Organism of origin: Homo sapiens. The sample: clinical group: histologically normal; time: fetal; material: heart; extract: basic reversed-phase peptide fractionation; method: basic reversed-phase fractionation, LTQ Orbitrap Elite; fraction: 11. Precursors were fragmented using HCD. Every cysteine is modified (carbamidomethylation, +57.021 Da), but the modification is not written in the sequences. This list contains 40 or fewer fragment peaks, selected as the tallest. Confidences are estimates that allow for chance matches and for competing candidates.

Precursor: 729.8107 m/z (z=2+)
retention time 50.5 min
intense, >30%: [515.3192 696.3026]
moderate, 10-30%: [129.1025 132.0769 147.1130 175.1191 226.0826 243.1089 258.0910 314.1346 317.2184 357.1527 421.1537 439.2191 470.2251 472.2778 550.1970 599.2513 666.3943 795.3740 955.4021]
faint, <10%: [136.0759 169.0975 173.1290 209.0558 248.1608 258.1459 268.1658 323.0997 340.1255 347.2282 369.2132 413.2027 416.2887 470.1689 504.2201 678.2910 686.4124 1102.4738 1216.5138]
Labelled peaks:
y(1) +K 147.1130
y(3) +YE 439.2191
y(4) +C 599.2513
y(5) +P 696.3026
y(6) +V 795.3740
y(7) +C 955.4021
y(8) +F 1102.4738
y(9) +N 1216.5138
b(2) +NQ 243.1089
b(3) +N 357.1527
b(4) +F 504.2201
y(1)-H2O 129.1025
y(2)-H2O 258.1459
y(5)-H2O 678.2910
b(2)-NH3 226.0826
b(3)-NH3 340.1255
int PC 258.0910
int PCY 421.1537
int PCYE 550.1970
imm(Y) 136.0759
Peptide call: NQNFCVPCYEK (0.99)
Formula: C62H91N17O20S2 | Theoretical neutral mass: 1457.6068 Da | Mass error: +0.1 ppm | Explained intensity: 60% | Cleavages seen: 8 of 10 | Source protein: Four and a half LIM domains protein 2 (FHL2, Q14192) | Location: 146-156 | Taxon: Homo sapiens | Observed mass: 1457.607 Da | Order not shown by the fragments: N1-Q2, Y9-E10